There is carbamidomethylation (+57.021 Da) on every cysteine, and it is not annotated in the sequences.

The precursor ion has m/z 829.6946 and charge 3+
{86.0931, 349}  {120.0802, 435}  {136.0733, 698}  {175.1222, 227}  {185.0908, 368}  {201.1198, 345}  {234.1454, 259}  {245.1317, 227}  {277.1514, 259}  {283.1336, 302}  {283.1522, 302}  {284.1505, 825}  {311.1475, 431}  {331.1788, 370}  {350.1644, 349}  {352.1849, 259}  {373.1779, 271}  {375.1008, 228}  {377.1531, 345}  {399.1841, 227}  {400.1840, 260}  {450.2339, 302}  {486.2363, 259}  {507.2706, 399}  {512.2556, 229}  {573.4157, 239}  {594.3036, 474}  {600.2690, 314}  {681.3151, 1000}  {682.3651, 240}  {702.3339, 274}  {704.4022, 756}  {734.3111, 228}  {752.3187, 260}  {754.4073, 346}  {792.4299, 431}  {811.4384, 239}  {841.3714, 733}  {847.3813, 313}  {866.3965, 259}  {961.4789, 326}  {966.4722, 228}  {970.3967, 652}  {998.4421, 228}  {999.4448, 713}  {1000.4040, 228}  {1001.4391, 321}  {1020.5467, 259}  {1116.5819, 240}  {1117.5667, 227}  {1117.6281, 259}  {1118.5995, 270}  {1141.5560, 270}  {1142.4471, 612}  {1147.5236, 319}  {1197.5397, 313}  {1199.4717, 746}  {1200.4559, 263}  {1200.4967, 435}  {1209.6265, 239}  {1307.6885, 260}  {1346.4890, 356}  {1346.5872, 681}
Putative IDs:
#1 YSDGDLTLIYFGGDECSSGFQR 90%
Explained intensity: 27%; Bonds covered: 9 of 21; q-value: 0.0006; Protein's organism: Homo sapiens; Residues whose order the peaks leave open: Y1-T7, L8-Y10, G13-D14, C16-S17, G19-Q21
Fragment ions:
{86.0931, 349}[unassigned]  {120.0802, 435}[imm(F)]  {136.0733, 698}[imm(Y)]  {175.1222, 227}[y1]  {185.0908, 368}[unassigned]  {201.1198, 345}[unassigned]  {234.1454, 259}[unassigned]  {245.1317, 227}[unassigned]  {277.1514, 259}[unassigned]  {283.1336, 302}[unassigned]  {283.1522, 302}[unassigned]  {284.1505, 825}[unassigned]  {311.1475, 431}[unassigned]  {331.1788, 370}[unassigned]  {350.1644, 349}[unassigned]  {352.1849, 259}[unassigned]  {373.1779, 271}[unassigned]  {375.1008, 228}[unassigned]  {377.1531, 345}[unassigned]  {399.1841, 227}[unassigned]  {400.1840, 260}[unassigned]  {450.2339, 302}[unassigned]  {486.2363, 259}[unassigned]  {507.2706, 399}[y4]  {512.2556, 229}[unassigned]  {573.4157, 239}[unassigned]  {594.3036, 474}[y5]  {600.2690, 314}[unassigned]  {681.3151, 1000}[unassigned]  {682.3651, 240}[unassigned]  {702.3339, 274}[unassigned]  {704.4022, 756}[unassigned]  {734.3111, 228}[b7-H2O]  {752.3187, 260}[b7]  {754.4073, 346}[unassigned]  {792.4299, 431}[unassigned]  {811.4384, 239}[unassigned]  {841.3714, 733}[y7]  {847.3813, 313}[b8-H2O]  {866.3965, 259}[unassigned]  {961.4789, 326}[unassigned]  {966.4722, 228}[y17-H2O^2]  {970.3967, 652}[y8]  {998.4421, 228}[unassigned]  {999.4448, 713}[unassigned]  {1000.4040, 228}[unassigned]  {1001.4391, 321}[unassigned]  {1020.5467, 259}[unassigned]  {1116.5819, 240}[unassigned]  {1117.5667, 227}[unassigned]  {1117.6281, 259}[unassigned]  {1118.5995, 270}[unassigned]  {1141.5560, 270}[b10]  {1142.4471, 612}[y10]  {1147.5236, 319}[unassigned]  {1197.5397, 313}[unassigned]  {1199.4717, 746}[y11]  {1200.4559, 263}[unassigned]  {1200.4967, 435}[unassigned]  {1209.6265, 239}[unassigned]  {1307.6885, 260}[unassigned]  {1346.4890, 356}[unassigned]  {1346.5872, 681}[unassigned]

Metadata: The sample comes from Homo sapiens. Conditions of this sample: material: induced pluripotent stem cells; strain: 32R1-P32. Digest: trypsin. Instrument of acquisition: TripleTOF 5600.